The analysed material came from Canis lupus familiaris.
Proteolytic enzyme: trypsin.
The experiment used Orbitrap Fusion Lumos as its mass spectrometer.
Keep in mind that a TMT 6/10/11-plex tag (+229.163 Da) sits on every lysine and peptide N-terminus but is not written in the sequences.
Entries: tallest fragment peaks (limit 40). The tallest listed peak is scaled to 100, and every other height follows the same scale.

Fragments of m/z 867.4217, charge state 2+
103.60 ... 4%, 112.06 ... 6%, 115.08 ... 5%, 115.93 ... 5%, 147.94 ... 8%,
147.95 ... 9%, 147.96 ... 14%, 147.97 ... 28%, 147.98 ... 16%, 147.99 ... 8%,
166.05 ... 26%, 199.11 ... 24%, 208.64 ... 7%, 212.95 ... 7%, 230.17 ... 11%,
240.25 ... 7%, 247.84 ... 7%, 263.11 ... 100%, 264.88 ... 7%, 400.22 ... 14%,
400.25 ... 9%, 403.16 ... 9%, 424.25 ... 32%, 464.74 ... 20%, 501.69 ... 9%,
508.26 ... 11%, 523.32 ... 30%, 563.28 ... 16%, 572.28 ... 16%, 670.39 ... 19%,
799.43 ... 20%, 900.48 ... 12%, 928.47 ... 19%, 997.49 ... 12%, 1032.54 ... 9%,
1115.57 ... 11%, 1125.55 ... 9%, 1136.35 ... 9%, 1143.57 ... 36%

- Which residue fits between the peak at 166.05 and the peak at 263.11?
  The residue matching the gap of 97.06 is proline (P), residue mass 97.05.

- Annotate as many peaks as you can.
  - y1 +M(+15.99), 166.05
- y2 +P, 263.11
- b2 +GH, 424.25
- b3 +V, 523.32
- b4 +F, 670.39
- b5 +E, 799.43
- b6 +E, 928.47
- b7^2 +S, 508.26
- b8 +Q, 1143.57
- b8^2, 572.28
- y2-64, 199.11
- y4-18, 403.16
- b7-18, 997.49
- b8-18, 1125.55
- b8-18^2, 563.28
- a6, 900.48
- a8, 1115.57
- cleaved tag, 230.17

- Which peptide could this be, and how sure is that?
  GHVFEESQVAGTPM(+15.99)
Reliability: 95%

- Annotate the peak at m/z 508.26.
  What appears at m/z 508.26 is b7^2, namely the first 7 residues (GHVFEES), charge 2+.

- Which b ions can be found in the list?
  b2, b3, b4, b5, b6, b7 and b8.